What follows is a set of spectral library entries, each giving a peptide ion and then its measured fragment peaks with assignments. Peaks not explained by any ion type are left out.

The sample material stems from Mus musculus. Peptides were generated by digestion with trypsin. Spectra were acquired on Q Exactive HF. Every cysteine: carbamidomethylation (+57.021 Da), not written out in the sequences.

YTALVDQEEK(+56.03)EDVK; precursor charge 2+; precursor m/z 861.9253
(130.087 443) y1-NH3+ / (136.076 2690) immonium Y / (147.113 1268) y1+ / (157.134 1323) int AL-CO / (173.093 672) int TA / (185.128 1584) int AL / (185.166 568) int LV-CO / (213.160 419) int LV / (237.123 2059) a2+ / (244.094 436) int DQ
(246.182 1454) y2+ / (247.108 7236) b2-H2O+ / (265.118 1532) b2+ / (284.196 469) int ALV / (286.175 1694) int TAL / (296.162 642) int EK(+56.03)-H2O / (314.172 729) int EK(+56.03) / (318.145 9999) b3-H2O+ / (336.155 3381) b3+ / (361.209 1020) y3+
(373.134 394) int DQE / (385.244 600) int TALV / (421.245 1780) a4+ / (425.203 799) int EEK(+56.03)-H2O / (429.198 1077) int K(+56.03)ED / (443.214 534) int EEK(+56.03) / (449.238 1792) b4+ / (472.240 411) y4-H2O+ / (490.250 1631) y4+ / (502.180 540) int DQEE
(674.371 1964) y5+ / (785.398 583) y6-H2O+ / (803.416 1827) y6+ / (914.444 515) y7-H2O+ / (932.457 1476) y7+ / (1042.500 571) y8-H2O+ / (1043.492 976) y8-NH3+ / (1060.519 1610) y8+ / (1158.521 625) y9-NH3+ / (1175.542 6567) y9+
(1274.611 3842) y10+ / (1387.704 1302) y11+
How sure: 90%